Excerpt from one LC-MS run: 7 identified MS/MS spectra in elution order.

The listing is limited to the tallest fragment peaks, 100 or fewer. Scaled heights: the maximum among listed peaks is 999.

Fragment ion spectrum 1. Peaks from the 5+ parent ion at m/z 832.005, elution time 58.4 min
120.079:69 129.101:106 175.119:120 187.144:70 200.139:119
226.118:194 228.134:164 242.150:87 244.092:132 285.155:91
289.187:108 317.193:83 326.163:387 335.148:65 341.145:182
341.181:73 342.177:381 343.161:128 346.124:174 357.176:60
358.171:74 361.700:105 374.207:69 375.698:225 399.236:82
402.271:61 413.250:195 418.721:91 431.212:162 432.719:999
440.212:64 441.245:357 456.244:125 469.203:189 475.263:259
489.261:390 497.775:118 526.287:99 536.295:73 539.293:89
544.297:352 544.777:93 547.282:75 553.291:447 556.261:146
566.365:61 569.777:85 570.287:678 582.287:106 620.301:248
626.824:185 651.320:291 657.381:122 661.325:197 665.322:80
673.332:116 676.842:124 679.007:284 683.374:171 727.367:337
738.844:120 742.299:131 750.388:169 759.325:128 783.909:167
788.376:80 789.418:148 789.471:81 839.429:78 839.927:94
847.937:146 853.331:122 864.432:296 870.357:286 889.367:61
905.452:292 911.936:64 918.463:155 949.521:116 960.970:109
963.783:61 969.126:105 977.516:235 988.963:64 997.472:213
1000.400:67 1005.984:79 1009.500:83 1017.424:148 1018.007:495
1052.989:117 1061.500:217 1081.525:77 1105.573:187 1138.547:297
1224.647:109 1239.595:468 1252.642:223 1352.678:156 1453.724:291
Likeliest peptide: RLEHDVNIQFPDKDDGNQPQDQITITGYEKNTEAAR - 99%
PTMs: none; Precursor neutral mass: 4154.989 Da
What each peak is: 120.079 immonium F; 175.119 y1+; 200.139 NI-CO internal; 226.118 QP internal; 228.134 NI internal; 242.150 IQ internal; 244.092 QD internal; 317.193 y3+; 326.163 b5++; 341.145 PQD internal; 341.181 PDK internal; 357.176 DQI internal; 375.698 b6++; 399.236 b3+; 432.719 b7++; 469.203 QPQD internal; 489.261 b8++; 536.295 b4+; 544.777 b9-NH3++; 547.282 y5+; 553.291 b9++; 569.777 y10++; 582.287 PQDQI internal; 620.301 y11++; 626.824 b10++; 651.320 b5+; 661.325 y6+; 665.322 b17+++; 676.842 y12++; 679.007 y18+++; 727.367 y13++; 750.388 b6+; 783.909 y14++; 789.418 y7+; 839.429 y15-NH3++; 839.927 y15-NH3++ M+1; 847.937 y15++; 864.432 b7+; 905.452 y16++; 911.936 b15++; 918.463 y8+; 949.521 a8+; 960.970 y17-NH3++; 977.516 b8+; 988.963 b17-NH3++; 997.472 b17++; 1009.500 y18-NH3++; 1018.007 y18++; 1052.989 b18-NH3++; 1061.500 b18++; 1081.525 y9+; 1105.573 b9+; 1138.547 y10+; 1224.647 a10+; 1239.595 y11+; 1252.642 b10+; 1352.678 y12+; 1453.724 y13+

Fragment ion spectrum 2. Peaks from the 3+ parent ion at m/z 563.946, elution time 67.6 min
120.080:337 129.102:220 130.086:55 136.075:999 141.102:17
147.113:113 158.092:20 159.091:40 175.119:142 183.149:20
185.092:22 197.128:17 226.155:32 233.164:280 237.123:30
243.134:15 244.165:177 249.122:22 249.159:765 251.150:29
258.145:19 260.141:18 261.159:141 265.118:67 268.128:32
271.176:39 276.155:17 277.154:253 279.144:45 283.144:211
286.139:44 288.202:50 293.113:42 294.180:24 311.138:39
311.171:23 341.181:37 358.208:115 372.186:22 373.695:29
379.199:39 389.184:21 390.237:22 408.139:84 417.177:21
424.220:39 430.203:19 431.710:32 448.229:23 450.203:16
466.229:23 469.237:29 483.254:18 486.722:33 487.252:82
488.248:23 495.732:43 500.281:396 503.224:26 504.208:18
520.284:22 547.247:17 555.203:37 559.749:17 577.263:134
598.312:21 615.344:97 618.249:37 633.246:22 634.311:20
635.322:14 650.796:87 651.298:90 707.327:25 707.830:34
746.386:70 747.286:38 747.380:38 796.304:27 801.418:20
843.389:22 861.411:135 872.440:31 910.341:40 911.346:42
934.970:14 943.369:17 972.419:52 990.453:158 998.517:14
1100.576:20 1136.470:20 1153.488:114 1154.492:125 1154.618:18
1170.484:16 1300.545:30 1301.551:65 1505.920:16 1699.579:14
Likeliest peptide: LYLFYEDMKENPK - 99%
PTMs: none; Precursor neutral mass: 1688.816 Da
What each peak is: 120.080 immonium F; 129.102 y1-H2O+; 130.086 y1-NH3+; 136.075 immonium Y; 147.113 y1+; 226.155 y2-H2O+; 233.164 LF-CO internal; 244.165 y2+; 249.159 a2+; 258.145 KE internal; 260.141 MK internal; 261.159 LF internal; 265.118 YE-CO internal; 277.154 b2+; 283.144 FY-CO internal; 293.113 YE internal; 311.138 FY internal; 341.181 y3-NH3+; 358.208 y3+; 372.186 KEN internal; 373.695 y6++; 389.184 MKE internal; 390.237 b3+; 408.139 YED internal; 424.220 YLF internal; 469.237 y4-H2O+; 486.722 y8-H2O++; 487.252 y4+; 495.732 y8++; 503.224 MKEN internal; 504.208 EDMK internal; 555.203 FYED internal; 577.263 y9++; 615.344 y5+; 650.796 y10++; 651.298 y10++ M+1; 746.386 y6+; 861.411 y7+; 990.453 y8+

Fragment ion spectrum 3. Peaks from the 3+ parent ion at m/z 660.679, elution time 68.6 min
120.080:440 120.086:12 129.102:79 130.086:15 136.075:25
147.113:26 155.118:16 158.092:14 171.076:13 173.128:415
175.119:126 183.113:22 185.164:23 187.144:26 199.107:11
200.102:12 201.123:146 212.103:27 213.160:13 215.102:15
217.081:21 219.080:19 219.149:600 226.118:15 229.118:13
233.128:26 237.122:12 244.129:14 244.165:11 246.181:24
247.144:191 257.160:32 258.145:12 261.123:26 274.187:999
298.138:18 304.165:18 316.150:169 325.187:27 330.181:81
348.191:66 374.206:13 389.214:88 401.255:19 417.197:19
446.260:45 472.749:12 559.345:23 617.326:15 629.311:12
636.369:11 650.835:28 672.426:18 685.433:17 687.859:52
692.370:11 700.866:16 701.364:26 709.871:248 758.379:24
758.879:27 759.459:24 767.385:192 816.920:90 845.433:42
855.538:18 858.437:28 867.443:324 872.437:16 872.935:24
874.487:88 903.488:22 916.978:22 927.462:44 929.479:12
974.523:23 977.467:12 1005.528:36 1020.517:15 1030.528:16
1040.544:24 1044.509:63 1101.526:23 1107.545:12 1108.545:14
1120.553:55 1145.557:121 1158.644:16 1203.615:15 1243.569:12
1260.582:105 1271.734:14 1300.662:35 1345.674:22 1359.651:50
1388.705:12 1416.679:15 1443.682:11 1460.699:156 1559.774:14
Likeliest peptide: FVTVDTPYLGNRLDDVR - 99%
PTMs: none; Precursor neutral mass: 1979.015 Da
What each peak is: 120.080 immonium F; 136.075 immonium Y; 158.092 y1-NH3+; 173.128 VT-CO internal; 175.119 y1+; 183.113 VT-H2O internal; 199.107 TP internal; 201.123 VT internal; 215.102 VD internal; 217.081 DT internal; 219.149 a2+; 229.118 LD internal; 233.128 PY-CO internal; 247.144 b2+; 257.160 y2-NH3+; 261.123 PY internal; 274.187 y2+; 298.138 TVD-H2O internal; 316.150 TVD internal; 330.181 b3-H2O+; 348.191 b3+; 374.206 PYL internal; 389.214 y3+; 417.197 TVDT internal; 472.749 y8++; 617.326 y5+; 650.835 y11-NH3++; 700.866 y12-H2O++; 701.364 y12-NH3++; 709.871 y12++; 758.379 y13-H2O++; 758.879 y13-NH3++; 767.385 y13++; 816.920 y14++; 858.437 y15-H2O++; 867.443 y15++; 916.978 y16++; 927.462 y8-NH3+; 1040.544 y9-NH3+; 1203.615 y10-NH3+; 1300.662 y11-NH3+
Probable co-eluting peptide: QASPNIVIALAGNKADLASK, 3+, precursor 661.04. Ions: 147.113 y1+; 200.102 b2+; 903.488 y9+; 974.523 y10+; 1158.644 y12+; 1271.734 y13+

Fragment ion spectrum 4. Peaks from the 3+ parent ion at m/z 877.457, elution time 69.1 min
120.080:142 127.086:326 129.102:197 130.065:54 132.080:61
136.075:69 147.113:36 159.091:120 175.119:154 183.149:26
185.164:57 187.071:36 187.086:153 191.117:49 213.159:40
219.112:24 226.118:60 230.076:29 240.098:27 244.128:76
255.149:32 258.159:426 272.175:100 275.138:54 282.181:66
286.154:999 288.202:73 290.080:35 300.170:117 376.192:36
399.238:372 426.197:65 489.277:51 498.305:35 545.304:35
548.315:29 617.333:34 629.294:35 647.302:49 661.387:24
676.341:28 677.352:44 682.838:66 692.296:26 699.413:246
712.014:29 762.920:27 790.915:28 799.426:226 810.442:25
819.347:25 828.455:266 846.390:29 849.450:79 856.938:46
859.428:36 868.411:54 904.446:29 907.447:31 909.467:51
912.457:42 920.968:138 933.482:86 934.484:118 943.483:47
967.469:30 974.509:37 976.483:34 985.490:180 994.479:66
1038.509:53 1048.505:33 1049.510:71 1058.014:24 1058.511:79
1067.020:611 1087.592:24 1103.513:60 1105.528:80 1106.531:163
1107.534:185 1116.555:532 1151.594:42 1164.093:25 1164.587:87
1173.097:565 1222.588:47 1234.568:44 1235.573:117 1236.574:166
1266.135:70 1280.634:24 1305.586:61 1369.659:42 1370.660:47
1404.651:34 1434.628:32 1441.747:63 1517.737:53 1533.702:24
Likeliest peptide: VWLVYEQDRPLKC(+57.02)DEPILSNR - 99%
PTMs: carbamidomethylation on C13; Precursor neutral mass: 2629.349 Da
What each peak is: 136.075 immonium Y; 159.091 immonium W; 175.119 y1+; 185.164 LV-CO internal; 213.159 LV internal; 258.159 a2+; 272.175 WL-CO internal; 286.154 b2+; 300.170 WL internal; 376.192 y3+; 399.238 b3+; 489.277 y4+; 498.305 b4+; 699.413 y6+; 790.915 y13-NH3++; 799.426 y13++; 810.442 y7-H2O+; 828.455 y7+; 856.938 y14++; 912.457 y15-NH3++; 920.968 y15++; 943.483 y8+; 976.483 y16-H2O++; 985.490 y16++; 1058.014 y17-H2O++; 1058.511 y17-NH3++; 1067.020 y17++; 1103.513 y9+; 1116.555 y18++; 1164.093 y19-H2O++; 1164.587 y19-NH3++; 1173.097 y19++; 1266.135 y20++; 1441.747 y12+

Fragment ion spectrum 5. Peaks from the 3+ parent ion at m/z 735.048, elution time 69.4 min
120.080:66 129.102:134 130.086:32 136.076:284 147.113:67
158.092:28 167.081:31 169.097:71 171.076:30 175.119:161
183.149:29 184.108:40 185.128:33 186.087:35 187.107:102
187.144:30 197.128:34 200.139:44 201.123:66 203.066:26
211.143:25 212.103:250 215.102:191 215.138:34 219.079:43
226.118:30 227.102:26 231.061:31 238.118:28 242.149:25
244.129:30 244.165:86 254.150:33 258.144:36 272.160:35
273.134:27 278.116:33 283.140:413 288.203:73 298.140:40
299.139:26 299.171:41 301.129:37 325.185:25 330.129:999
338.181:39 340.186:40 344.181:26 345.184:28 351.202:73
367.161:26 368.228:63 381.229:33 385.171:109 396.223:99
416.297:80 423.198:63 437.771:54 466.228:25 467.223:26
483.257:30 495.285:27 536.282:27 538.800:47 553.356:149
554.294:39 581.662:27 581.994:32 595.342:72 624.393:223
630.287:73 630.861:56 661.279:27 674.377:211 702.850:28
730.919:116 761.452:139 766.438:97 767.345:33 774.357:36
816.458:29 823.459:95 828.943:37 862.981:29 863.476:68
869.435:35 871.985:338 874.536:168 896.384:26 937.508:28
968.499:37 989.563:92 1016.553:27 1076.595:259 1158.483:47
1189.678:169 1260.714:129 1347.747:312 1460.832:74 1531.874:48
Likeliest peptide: VDDMPNALSALSDLHAHKLR - 99%
PTMs: none; Precursor neutral mass: 2202.122 Da
What each peak is: 158.092 y1-NH3+; 175.119 y1+; 184.108 PN-CO internal; 185.128 AL internal; 186.087 NA internal; 187.107 a2+; 200.139 y3-NH3++; 201.123 LS internal; 203.066 SD internal; 212.103 PN internal; 215.102 b2+; 231.061 DD internal; 254.150 ALS-H2O internal; 272.160 ALS internal; 283.140 PNA internal; 288.203 y2+; 299.171 NAL internal; 330.129 b3+; 381.229 y6++; 396.223 PNAL internal; 416.297 y3+; 437.771 y7++; 483.257 PNALS internal; 495.285 y8++; 538.800 y9++; 553.356 y4+; 554.294 PNALSA internal; 595.342 y10++; 624.393 y5+; 630.861 y11++; 674.377 y12++; 730.919 y13++; 761.452 y6+; 766.438 y14++; 823.459 y15++; 862.981 y16-H2O++; 863.476 y16-NH3++; 871.985 y16++; 874.536 y7+; 937.508 y17++; 989.563 y8+; 1076.595 y9+; 1189.678 y10+; 1260.714 y11+; 1347.747 y12+; 1460.832 y13+; 1531.874 y14+

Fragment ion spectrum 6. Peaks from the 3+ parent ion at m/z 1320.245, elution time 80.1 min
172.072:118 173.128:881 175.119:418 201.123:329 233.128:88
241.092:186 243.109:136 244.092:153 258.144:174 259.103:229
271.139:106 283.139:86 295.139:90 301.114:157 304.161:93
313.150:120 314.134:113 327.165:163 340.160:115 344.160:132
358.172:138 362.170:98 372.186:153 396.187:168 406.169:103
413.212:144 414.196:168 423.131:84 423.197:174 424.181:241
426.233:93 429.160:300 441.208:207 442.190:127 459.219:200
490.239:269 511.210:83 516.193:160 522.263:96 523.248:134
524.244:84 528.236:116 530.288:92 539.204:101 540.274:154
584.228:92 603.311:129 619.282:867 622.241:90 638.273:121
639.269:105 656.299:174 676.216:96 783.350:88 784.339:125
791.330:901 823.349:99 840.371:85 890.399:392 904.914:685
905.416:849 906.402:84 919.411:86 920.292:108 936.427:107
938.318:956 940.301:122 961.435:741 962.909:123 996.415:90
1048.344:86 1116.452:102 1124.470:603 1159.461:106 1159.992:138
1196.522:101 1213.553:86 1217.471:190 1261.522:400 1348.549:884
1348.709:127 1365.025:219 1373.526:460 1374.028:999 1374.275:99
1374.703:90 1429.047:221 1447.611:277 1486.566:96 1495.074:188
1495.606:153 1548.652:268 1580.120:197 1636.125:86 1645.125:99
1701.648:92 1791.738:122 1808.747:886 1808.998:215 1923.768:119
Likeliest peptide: TVGNSVNEGLNQPTDDSC(+57.02)FDPYTVSHYAVGDEWER - 90%
PTMs: carbamidomethylation on C18; Precursor neutral mass: 3957.713 Da
What each peak is: 173.128 a2+; 175.119 y1+; 201.123 b2+; 241.092 GNS-H2O internal; 258.144 b3+; 259.103 GNS internal; 271.139 VGN internal; 301.114 NEG internal; 304.161 y2+; 314.134 PTD internal; 327.165 QPT internal; 340.160 NQP internal; 344.160 PYT-H2O internal; 358.172 VGNS internal; 362.170 PYT internal; 372.186 b4+; 413.212 GLNQ internal; 414.196 NEGL internal; 423.131 C(+57.02)FD internal; 429.160 PTDD internal; 441.208 b5-H2O+; 442.190 b5-NH3+; 459.219 b5+; 490.239 y3+; 516.193 PTDDS internal; 540.274 b6-H2O+; 619.282 y4+; 784.339 b8-NH3+; 791.330 y6+; 890.399 y7+; 904.914 y15++; 905.416 y15++ M+1; 961.435 y8+

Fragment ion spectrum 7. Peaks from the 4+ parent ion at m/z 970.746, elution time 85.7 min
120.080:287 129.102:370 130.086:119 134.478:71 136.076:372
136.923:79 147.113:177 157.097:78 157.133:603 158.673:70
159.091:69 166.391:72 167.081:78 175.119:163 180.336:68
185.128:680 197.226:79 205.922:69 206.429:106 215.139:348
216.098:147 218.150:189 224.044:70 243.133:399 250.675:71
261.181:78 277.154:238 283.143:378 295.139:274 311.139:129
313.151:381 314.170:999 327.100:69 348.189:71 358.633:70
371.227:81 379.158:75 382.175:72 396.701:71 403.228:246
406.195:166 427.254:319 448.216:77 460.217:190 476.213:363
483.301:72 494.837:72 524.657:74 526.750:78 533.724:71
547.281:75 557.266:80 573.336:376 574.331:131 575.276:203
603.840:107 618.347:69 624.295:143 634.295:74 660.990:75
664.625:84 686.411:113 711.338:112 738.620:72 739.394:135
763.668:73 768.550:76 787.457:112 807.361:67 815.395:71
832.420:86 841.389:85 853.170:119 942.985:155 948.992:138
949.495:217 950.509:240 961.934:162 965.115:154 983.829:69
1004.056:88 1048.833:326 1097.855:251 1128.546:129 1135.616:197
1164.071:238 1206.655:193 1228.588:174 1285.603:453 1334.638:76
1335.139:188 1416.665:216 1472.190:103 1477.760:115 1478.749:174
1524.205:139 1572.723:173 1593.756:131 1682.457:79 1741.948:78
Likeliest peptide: ALEIYFPSQYVDQAELEKYDGVDAGKYTIGLGQAK - 90%
PTMs: none; Precursor neutral mass: 3878.955 Da
What each peak is: 120.080 immonium F; 129.102 y1-H2O+; 130.086 y1-NH3+; 136.076 immonium Y; 147.113 y1+; 157.133 a2+; 185.128 b2+; 218.150 y2+; 295.139 PSQ-H2O internal; 313.151 PSQ internal; 314.170 b3+; 371.227 LEK internal; 379.158 SQY internal; 403.228 y4+; 406.195 EIY internal; 427.254 b4+; 460.217 FPSQ internal; 476.213 PSQY internal; 573.336 y6+; 603.840 y12++; 686.411 y7+; 739.394 y15++; 787.457 y8+

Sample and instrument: The analysed material came from Homo sapiens. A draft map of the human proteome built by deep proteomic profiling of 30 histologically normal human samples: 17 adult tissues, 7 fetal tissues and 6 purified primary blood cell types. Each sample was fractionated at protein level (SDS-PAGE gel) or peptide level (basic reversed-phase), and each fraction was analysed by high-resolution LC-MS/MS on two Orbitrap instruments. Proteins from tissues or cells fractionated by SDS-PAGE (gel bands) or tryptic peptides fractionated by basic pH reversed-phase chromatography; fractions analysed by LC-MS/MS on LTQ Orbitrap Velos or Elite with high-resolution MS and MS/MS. Ion dissociation was performed by HCD.